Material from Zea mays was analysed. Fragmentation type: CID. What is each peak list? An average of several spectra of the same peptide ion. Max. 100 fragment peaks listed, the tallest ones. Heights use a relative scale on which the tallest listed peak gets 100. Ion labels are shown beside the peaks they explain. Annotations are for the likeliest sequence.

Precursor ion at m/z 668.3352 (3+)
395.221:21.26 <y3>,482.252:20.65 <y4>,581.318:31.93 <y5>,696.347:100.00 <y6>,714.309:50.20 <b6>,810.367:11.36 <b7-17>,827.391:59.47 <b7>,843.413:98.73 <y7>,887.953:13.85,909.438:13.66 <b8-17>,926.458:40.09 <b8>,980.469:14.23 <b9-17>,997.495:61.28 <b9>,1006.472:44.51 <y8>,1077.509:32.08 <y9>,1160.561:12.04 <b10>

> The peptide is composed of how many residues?
17 amino acid residues.

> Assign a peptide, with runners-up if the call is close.
NDYIHALVAYFDVSFTK
Reliability: 0.99

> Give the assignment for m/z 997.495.
m/z 997.495 is identified as b9, representing the first 9 residues (NDYIHALVA), charge 1+.